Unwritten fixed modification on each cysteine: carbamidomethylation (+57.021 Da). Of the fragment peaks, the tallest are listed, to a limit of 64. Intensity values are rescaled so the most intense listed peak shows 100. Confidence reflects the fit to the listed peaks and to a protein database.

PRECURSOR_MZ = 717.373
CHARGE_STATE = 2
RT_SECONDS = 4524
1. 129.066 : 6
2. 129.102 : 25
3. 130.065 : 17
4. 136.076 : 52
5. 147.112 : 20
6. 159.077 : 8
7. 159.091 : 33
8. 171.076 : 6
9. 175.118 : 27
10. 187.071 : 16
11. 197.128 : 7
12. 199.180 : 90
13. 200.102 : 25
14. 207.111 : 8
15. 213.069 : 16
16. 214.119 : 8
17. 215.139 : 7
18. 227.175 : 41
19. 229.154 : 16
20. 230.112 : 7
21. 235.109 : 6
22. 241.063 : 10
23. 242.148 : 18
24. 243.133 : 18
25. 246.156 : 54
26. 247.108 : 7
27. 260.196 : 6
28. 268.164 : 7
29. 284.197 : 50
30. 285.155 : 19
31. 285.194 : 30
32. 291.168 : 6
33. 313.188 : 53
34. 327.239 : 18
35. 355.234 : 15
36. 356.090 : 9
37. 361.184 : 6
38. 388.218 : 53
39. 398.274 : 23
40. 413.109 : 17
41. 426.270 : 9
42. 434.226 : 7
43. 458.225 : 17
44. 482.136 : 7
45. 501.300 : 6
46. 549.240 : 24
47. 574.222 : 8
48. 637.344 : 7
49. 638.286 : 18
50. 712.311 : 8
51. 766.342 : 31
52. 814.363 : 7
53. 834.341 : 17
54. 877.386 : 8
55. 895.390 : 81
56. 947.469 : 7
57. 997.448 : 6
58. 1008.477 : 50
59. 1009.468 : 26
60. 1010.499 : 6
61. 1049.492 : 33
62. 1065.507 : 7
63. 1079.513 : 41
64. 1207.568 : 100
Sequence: ILGAAIEQNYDAR, probability 0.99
Modified residues: none; Formula: C62H100N18O21; Calculated mass: 1432.7310 Da; Cleavages seen: 10 of 12; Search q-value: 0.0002; Observed mass: 1432.731 Da; Residues whose order the peaks leave open: N9-Y10
Fragment assignments:
175.118: y1
246.156: y2
361.184: y3
638.286: y5
766.342: y6
895.390: y7
1008.477: y8
1079.513: y9
1207.568: y11
227.175: b2
284.197: b3
355.234: b4
426.270: b5
877.386: y7-H2O
199.180: a2
327.239: a4
398.274: a5
129.066: int(GA)
159.077: int(DA-CO)
187.071: int(DA)
200.102: int(GAA)
215.139: int(IE-CO)
242.148: int(LGA)
243.133: int(IE)
313.188: int(LGAA)
136.076: imm(Y)

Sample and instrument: The digest was prepared with trypsin. Acquired on Q Exactive HF with HCD.